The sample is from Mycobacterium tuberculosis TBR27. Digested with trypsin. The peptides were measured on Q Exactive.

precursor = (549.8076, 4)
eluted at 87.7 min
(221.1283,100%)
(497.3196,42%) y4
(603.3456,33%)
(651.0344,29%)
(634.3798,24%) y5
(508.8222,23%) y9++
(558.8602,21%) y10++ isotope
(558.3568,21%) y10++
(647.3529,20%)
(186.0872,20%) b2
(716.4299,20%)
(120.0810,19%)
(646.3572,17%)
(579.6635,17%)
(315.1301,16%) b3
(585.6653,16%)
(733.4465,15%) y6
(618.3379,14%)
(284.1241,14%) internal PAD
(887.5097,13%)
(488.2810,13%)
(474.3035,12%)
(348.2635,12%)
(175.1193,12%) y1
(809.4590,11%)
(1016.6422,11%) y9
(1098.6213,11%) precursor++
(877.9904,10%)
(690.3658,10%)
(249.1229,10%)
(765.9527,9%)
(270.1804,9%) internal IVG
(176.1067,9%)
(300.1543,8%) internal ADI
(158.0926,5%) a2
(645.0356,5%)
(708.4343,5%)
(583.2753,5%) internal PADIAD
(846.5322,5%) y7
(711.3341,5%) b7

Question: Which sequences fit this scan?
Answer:
1. NAEPADIADAIVGLIVHPKPR - 99%

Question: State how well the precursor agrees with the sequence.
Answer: Referenced to the computed m/z of 549.8088, the error is -2.3 ppm.

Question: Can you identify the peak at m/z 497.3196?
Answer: At m/z 497.3196 the ion is y4, which denotes the last 4 residues (PKPR), charge 1+.

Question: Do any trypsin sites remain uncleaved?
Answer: No.

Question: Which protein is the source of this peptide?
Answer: 2-(S)-hydroxypropyl-CoM dehydrogenase (xecE, A0A045IYW4), residues 211 to 231; it is shared, with other genes numbering 3.